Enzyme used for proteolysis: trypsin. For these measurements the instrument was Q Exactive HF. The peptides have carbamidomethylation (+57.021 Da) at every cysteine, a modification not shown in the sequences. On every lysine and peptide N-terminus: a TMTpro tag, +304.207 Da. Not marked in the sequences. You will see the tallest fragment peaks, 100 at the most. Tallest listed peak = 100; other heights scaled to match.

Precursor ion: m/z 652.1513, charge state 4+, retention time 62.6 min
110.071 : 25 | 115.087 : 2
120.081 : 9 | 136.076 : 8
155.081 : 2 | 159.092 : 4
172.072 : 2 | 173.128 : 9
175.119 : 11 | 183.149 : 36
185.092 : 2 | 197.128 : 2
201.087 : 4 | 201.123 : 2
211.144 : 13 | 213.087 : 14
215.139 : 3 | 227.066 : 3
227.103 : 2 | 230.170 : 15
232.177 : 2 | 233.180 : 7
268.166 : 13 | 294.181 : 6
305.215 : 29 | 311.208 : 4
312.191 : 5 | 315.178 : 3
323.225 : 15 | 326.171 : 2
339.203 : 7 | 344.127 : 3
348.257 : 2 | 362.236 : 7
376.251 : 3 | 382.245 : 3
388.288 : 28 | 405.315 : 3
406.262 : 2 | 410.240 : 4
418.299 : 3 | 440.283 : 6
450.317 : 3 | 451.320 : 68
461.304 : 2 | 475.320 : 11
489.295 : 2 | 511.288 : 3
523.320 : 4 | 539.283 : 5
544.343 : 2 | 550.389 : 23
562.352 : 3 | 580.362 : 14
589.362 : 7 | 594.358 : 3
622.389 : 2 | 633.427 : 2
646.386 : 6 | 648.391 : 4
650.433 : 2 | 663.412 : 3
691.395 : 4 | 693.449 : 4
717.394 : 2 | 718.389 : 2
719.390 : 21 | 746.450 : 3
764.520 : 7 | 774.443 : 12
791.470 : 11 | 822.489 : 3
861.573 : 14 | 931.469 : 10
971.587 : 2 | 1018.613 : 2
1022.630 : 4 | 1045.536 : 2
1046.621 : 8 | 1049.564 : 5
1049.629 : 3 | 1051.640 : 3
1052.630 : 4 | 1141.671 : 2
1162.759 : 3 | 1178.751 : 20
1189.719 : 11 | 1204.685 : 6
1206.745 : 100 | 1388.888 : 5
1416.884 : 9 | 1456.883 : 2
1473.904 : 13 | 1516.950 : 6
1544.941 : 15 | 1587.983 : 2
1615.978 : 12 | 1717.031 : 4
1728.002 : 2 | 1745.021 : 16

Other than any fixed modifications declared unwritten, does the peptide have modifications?
No, there is none to report.

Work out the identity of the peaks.
451.32 = y1, 550.39 = y2, 764.52 = y4, 861.57 = y5, 1189.72 = y9, 362.24 = b1, 475.32 = b2, 589.36 = b3, 646.39 = b4, 774.44 = b5, 1206.75 = b6, 1416.88 = b8, 1473.90 = b9, 1544.94 = b10, 1615.98 = b11, 1745.02 = b12, 633.43 = y3-18, 1456.88 = b9-17, 1728.00 = b12-17, 746.45 = a5, 1178.75 = a6, 1388.89 = a8, 1516.95 = a10, 1587.98 = a11, 1717.03 = a12, 268.17 = int PLG, 294.18 = int PIT-18, 312.19 = int PIT, 339.20 = int PLGA, 410.24 = int PLGAA, 539.28 = int PLGAAE, 305.22 = cleaved tag

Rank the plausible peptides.
GLNGQKPLGAAEPITVK - 99%

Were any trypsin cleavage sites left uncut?
None present.